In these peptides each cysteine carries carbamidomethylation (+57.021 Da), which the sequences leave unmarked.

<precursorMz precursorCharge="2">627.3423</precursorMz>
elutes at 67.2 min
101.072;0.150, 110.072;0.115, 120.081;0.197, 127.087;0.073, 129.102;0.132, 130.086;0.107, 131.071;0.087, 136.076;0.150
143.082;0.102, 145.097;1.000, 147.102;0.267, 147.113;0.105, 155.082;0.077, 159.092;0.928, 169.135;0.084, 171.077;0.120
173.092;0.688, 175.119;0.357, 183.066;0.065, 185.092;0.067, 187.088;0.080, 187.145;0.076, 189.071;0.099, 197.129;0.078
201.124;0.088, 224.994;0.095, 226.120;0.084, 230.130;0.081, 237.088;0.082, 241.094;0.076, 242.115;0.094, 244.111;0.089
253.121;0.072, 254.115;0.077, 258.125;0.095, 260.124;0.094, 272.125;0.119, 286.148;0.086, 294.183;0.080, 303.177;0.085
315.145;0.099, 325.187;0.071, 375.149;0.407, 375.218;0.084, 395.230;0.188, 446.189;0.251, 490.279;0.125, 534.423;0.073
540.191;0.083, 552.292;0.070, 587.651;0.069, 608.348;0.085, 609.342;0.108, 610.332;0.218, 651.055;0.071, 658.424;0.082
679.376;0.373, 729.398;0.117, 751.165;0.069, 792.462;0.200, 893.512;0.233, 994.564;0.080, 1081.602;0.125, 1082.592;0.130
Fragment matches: y1 147.11; y2 294.18; y3 395.23; y5 608.35; y6 679.38; y7 792.46; y8 893.51; y9 994.56; y10 1081.60; b2 173.09; b3 260.12; y1-H2O 129.10; y1-NH3 130.09; b2-H2O 155.08; b3-H2O 242.12; a2 145.10; F immonium 120.08
ID: TASTTLANVTFK (very high)
Modified residues: none
Elemental formula: C55H92N14O19
Precursor error: +3.0 ppm
Explained intensity: 39%
Bonds covered: 9 of 11
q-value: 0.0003
Source protein: Uncharacterized protein (CHLRE_01g025400v5, A0A2K3E6E5)
Protein positions: 4589-4600
Organism: Chlamydomonas reinhardtii
Termini: one end was not made by the enzyme
Stretches of unproven order: T1-A2, N8-V9

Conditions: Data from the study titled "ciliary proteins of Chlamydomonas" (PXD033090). The origin of the sample is Chlamydomonas reinhardtii. Proteins were digested with trypsin. MS/MS on Q Exactive HF, fragmentation by HCD.